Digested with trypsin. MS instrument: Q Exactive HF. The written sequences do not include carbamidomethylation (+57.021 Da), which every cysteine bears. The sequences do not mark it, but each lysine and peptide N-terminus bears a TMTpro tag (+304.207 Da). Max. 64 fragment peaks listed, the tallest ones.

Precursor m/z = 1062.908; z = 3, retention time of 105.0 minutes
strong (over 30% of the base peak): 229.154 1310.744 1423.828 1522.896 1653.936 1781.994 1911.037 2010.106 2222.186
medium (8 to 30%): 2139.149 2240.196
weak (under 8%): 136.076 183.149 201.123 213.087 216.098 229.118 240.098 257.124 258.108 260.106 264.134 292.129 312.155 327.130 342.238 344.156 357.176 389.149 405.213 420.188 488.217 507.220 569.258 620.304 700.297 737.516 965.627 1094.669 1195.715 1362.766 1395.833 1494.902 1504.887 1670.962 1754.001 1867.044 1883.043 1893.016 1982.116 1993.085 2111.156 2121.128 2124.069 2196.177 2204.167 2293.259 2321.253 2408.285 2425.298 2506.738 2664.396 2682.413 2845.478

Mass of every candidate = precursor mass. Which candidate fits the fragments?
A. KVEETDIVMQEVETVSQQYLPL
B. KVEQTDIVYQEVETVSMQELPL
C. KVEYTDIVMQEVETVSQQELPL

(A)

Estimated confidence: confident
Matched peaks:
Imm-Y: 136.076
internal TV: 201.123
internal SQ: 216.098
internal VE: 229.118
y2: 229.154
internal QE-H2O: 240.098
internal QQ: 257.124
internal QE: 258.108
internal MQ: 260.106
internal QY-CO: 264.134
internal QY: 292.129
y3: 342.238
internal SQQ: 344.156
internal QEV: 357.176
internal MQE: 389.149
internal QYL: 405.213
internal QQY: 420.188
internal VMQE: 488.217
internal SQQY: 507.220
b1: 737.516
b3: 965.627
b4: 1094.669
b5: 1195.715
b6: 1310.744
a7: 1395.833
b7: 1423.828
a8: 1494.902
b8-H2O: 1504.887
b8: 1522.896
b9: 1653.936
a10: 1754.001
b10: 1781.994
a11: 1883.043
b11-H2O: 1893.016
b11: 1911.037
a12: 1982.116
b12-NH3: 1993.085
b12: 2010.106
a13: 2111.156
b13-H2O: 2121.128
b13: 2139.149
b14-H2O: 2222.186
b14: 2240.196
b15-H2O: 2321.253
b16-H2O: 2408.285
b18-H2O: 2664.396
b18: 2682.413
b19: 2845.478